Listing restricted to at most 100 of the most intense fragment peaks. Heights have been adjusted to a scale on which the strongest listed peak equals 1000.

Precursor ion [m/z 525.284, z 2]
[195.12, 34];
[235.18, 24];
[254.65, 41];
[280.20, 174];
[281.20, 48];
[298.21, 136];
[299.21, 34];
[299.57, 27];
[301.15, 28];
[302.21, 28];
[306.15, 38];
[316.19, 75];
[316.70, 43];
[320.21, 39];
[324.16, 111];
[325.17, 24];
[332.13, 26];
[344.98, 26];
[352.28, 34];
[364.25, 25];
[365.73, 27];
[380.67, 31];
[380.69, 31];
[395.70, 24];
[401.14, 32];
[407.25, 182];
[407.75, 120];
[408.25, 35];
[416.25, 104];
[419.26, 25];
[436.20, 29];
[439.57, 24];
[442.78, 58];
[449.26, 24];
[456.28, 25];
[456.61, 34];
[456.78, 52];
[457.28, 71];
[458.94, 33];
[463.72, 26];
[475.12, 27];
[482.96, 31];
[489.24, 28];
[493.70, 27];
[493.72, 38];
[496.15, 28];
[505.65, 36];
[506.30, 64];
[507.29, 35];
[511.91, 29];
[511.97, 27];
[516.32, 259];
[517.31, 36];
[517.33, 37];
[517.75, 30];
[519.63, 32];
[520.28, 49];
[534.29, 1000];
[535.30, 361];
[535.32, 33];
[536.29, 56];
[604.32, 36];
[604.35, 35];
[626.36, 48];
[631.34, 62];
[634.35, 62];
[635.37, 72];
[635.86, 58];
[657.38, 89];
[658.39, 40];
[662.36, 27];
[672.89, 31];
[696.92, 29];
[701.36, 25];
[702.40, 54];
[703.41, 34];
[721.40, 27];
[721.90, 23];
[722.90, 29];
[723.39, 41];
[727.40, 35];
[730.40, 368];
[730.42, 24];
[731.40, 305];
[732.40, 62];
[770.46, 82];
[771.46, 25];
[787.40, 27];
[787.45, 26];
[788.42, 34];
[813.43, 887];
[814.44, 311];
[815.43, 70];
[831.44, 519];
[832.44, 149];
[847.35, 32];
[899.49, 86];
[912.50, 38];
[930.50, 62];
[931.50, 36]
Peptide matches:
1. HGEPIPVTVT, almost certain
Chemical formula: C47H76N12O15; Theoretical neutral mass: 1048.5553 Da; Matched intensity: 52%; Cleavages seen: 7 of 9; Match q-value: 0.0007; Protein match: S-arrestin (SAG, P10523); Organism: Homo sapiens; Neutral mass: 1048.553 Da; Cleavage: one end was not made by the enzyme
Annotated peaks:
ion	m/z
b2	195.12
b3-H2O	306.15
y3	320.21
b3	324.16
b8-H2O^2	407.25
b8^2	416.25
y4	419.26
b5	534.29
b5 isotope	535.30
b6	631.34
b7	730.40
b8-H2O	813.43
b8-H2O isotope	814.44
b8	831.44
b8 isotope	832.44
b9	930.50
b9 isotope	931.50

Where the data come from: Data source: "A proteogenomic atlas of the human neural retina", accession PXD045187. Species: Homo sapiens. Sample conditions: material: neural retina; clinical group: healthy (no visual impairment). The digest was prepared with chymotrypsin. The instrument used was timsTOF Pro 2. The fragment scans are low resolution (about ±0.5 m/z).